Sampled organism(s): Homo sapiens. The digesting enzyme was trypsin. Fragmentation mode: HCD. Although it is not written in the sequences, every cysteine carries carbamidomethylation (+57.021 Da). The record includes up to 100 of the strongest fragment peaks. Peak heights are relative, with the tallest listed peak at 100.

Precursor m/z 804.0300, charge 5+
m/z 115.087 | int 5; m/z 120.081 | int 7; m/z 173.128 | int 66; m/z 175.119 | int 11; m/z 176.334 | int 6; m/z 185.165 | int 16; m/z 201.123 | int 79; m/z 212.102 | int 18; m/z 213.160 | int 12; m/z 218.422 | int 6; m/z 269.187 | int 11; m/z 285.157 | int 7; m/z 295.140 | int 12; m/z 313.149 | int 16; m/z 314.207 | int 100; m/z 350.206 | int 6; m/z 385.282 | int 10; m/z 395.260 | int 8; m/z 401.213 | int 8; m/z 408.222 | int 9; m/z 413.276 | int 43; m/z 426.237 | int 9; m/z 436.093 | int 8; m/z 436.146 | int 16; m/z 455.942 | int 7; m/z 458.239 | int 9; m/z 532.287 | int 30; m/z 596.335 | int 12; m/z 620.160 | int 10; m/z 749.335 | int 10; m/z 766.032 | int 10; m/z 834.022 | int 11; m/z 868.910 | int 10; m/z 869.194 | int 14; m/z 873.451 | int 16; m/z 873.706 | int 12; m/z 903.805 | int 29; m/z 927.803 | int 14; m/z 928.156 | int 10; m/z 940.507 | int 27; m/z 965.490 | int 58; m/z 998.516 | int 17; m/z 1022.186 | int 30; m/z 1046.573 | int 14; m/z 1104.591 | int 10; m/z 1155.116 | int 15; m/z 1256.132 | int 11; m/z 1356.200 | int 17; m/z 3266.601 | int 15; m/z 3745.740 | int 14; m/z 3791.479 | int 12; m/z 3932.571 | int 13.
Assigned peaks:
- b3, 314.207
- b2, 201.123
- a2, 173.128
- b4, 413.276
- internal PN, 212.102
- internal LV-CO, 185.165
- internal PNT, 313.149
- y18^2, 1046.573
- internal LV, 213.160
- internal PNTLAV, 596.335
- internal PNT-H2O, 295.140
- y1, 175.119
- a4, 385.282
- internal IPNT, 426.237
- y3, 401.213
- immonium F, 120.081
Proposed peptides:
1. SLLVIPNTLAVN[+0.9840]AAQDSTDLVAKLRAFHNEAQVNPER: 15%
2. SLLVIPN[+0.9840]TLAVNAAQDSTDLVAKLRAFHNEAQVNPER: 15%
3. SLLVIPNTLAVNAAQDSTDLVAKLRAFHNEAQVNPER isolated at M+1: 10%
4. SLLVIPNTLAVNAAQ[+0.9840]DSTDLVAKLRAFHNEAQVNPER: 5%
5. something else: 55%
Observed mass: 4015.114 Da